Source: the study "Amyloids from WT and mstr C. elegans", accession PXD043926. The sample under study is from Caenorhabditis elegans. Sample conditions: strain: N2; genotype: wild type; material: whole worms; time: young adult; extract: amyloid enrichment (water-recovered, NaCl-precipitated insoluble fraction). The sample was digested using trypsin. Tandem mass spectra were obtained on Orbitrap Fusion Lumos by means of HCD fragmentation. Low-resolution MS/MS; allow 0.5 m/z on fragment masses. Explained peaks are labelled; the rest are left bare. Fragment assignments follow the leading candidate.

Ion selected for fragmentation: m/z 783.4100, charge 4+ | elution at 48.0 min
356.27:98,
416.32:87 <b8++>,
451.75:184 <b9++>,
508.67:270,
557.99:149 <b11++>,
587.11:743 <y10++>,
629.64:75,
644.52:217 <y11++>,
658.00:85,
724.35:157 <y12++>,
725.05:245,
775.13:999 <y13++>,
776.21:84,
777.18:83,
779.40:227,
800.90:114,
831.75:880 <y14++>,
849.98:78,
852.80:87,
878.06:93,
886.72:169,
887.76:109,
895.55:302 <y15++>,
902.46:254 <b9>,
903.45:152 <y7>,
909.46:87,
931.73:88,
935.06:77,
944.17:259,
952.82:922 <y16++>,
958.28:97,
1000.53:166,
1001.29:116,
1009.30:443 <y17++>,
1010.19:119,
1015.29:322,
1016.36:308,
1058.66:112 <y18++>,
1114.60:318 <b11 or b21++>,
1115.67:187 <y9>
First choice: KQSGMIDAALVLNQLTC(cam)N(deam)GVLEGIRIC(cam)R
Certainty: probable
Formula: C131H228N40O42S3 | Precursor error: +0.4 ppm | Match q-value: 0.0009 | Residues the ladder does not order: K1-A8, V20-L21, E22-R28